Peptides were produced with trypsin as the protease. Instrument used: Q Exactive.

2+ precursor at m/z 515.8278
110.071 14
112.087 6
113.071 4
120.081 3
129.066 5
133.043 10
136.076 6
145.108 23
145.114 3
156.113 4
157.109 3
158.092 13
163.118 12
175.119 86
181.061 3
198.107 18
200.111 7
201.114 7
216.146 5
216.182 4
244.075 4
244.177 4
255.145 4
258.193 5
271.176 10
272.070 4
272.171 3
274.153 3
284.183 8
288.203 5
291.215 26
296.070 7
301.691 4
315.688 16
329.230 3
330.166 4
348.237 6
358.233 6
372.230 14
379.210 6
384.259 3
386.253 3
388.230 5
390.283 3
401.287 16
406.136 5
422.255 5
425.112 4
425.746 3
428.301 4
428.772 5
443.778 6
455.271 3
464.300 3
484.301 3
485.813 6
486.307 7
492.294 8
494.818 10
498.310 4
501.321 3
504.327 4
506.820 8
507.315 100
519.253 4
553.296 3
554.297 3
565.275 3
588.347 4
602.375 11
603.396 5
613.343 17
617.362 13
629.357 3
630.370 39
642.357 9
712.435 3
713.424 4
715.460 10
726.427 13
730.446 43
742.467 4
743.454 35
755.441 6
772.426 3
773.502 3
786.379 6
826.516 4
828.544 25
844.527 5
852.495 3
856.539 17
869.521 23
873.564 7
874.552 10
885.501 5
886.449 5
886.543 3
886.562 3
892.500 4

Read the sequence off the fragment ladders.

For precursor m/z 515.8278 and charge 2+: neutral mass 1029.641 Da.

y series (read from the C-terminus; start 19.018, water plus a proton):
y1 175.119: +156.101 = R
y2 288.203: +113.084 = L/I
y3 401.287: +113.084 = L/I
y5 617.362: +216.075 = a gap that fits D + T, or E + S (order open)
y6 730.446: +113.084 = L/I
Mass difference, last y ion to MH+: 300.20 = R with the terminal +144.10

Here is the b series, read from the N-terminus and starting from a proton (1.007):
b? 630.370: +629.363 = an unresolved gap
b? 743.454: +113.084 = L/I
b? 856.539: +113.085 = L/I
Gap between the last b ion and the whole peptide (MH+, less water): 156.10 = R

Partial sequence: [iTRAQ4plex]-RL(216.075 Da)LLR. L = Leu or Ile.

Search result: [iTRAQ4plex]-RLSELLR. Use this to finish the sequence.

216.075 Da is SE, whose residues add up to 216.075.
Calculated mass 1029.642 Da; observed 1029.641 Da.

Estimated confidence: 98%
Ion assignments: 507.315 precursor-NH3++ | 175.119 y1 | 730.446 y6 | 630.370 b4 | 743.454 b5 | 828.544 a6 | 145.108 whole tag | 613.343 b4-NH3 | 856.539 b6 | 315.688 b4++ | 401.287 y3 | 372.230 b5++ | 617.362 y5 | 158.092 y1-NH3 | 726.427 b5-NH3 | 602.375 a4 | 715.460 a5 | 271.176 y2-NH3 | 506.820 precursor-H2O++ | 112.087 imm R-NH3 | 428.772 b6++ | 288.203 y2 | 330.166 internal-LSE | 713.424 y6-NH3 | 484.301 b3-NH3 | 157.109 y1-H2O | 712.435 y6-H2O | 384.259 y3-NH3